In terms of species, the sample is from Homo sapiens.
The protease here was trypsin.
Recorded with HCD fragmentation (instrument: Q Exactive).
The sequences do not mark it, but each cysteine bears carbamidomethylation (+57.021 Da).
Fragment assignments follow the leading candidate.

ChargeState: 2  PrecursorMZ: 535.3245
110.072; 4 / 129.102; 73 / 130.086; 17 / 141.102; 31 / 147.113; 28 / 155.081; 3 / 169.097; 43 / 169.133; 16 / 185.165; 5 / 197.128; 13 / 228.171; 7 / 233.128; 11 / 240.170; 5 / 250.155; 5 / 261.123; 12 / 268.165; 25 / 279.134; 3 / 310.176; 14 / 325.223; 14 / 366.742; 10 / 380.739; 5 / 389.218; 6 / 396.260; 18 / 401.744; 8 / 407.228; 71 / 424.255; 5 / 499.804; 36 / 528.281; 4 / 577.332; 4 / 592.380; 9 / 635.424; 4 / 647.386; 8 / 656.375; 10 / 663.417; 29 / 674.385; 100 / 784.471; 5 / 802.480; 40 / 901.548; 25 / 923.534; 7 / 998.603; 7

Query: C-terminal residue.
K, lysine.

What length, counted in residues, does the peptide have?
It contains 10 residues.

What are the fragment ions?
y6 674.39, y1-H2O 129.10, y3 407.23, b2 169.10, y7 802.48, y9^2+ 499.80, a2 141.10, b7 663.42, y1 147.11, y8 901.55, b3 268.17, b4 396.26, y1-NH3 130.09, int(PV-CO) 169.13, y2 310.18, int(PVK) 325.22, int(PV) 197.13, int(PY) 261.12, int(PY-CO) 233.13, int(PVKPGI) 592.38, y7^2+ 401.74, b9 923.53, int(VK) 228.17, y9 998.60, y3-H2O 389.22, b8^2+ 380.74, b3-H2O 250.16, a3 240.17, y5 577.33, a7 635.42, int(PGIPY) 528.28, int(PG) 155.08

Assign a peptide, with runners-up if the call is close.
- APVKPGIPYK, 99%

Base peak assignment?
The ion y6 accounts for m/z 674.385: the last 6 residues (PGIPYK), charge 1+.